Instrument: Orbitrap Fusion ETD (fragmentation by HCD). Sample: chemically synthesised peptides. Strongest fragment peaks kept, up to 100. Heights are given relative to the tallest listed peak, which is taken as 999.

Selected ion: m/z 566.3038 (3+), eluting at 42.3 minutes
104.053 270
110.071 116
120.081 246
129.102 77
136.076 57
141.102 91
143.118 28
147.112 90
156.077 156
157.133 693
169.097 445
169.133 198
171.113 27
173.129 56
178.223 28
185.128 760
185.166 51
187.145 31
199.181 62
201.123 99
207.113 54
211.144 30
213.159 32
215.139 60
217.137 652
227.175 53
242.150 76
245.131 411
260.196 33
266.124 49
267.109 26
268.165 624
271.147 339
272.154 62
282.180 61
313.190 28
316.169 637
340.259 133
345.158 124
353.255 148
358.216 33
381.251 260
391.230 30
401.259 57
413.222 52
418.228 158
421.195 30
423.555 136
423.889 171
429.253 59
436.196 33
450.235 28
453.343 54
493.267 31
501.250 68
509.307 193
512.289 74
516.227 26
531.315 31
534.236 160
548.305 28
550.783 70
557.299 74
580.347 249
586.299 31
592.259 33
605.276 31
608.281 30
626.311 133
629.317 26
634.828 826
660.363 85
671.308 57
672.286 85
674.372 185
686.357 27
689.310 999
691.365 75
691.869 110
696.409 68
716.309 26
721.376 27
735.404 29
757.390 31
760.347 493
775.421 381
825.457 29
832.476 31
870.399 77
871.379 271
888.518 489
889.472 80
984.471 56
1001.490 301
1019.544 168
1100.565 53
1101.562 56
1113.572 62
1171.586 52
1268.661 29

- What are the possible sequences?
  #1 ALMLPAVLQAPGNHQH 0.99

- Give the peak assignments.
  immonium M 104.053; immonium H 110.071; PA-28 internal 141.102; AV-28 internal 143.118; y(1) 156.077; a(2) 157.133; PA internal 169.097; AV internal 171.113; b(2) 185.128; VL-28 internal 185.166; LP internal 211.144; VL internal 213.159; LM-28 internal 217.137; LQ internal 242.150; LM internal 245.131; y(2)-18 266.124; y(2)-17 267.109; PAV internal 268.165; LPA internal 282.180; LQA internal 313.190; b(3) 316.169; y(6)^2+ 345.158; LML internal 358.216; LPAV internal 381.251; a(4) 401.259; MLPA internal 413.222; y(3) 421.195; b(4) 429.253; y(8)-17^2+ 436.196; y(9)^2+ 501.250; PAVLQ internal 509.307; PGNHQ internal 534.236; y(10)^2+ 550.783; PAVLQA internal 580.347; y(11)^2+ 586.299; y(5) 592.259; y(12)-17^2+ 626.311; y(12)^2+ 634.828; y(6)-17 672.286; y(6) 689.310; y(13)^2+ 691.365; y(13)^2+ M+1 691.869; b(7) 696.409; y(7) 760.347; y(8)-17 871.379; y(9)-17 984.471; y(9) 1001.490; y(10) 1100.565; y(10) M+1 1101.562; y(11) 1171.586; y(12) 1268.661

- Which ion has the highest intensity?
  The m/z 689.310 peak is y(6), meaning the last 6 residues (PGNHQH), charge 1+.

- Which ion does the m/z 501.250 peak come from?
  m/z 501.250 represents y(9)^2+, namely the last 9 residues (LQAPGNHQH), charge 2+.

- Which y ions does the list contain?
  y1, y3, y5, y6, y7, y9, y10, y11, y12 and y13.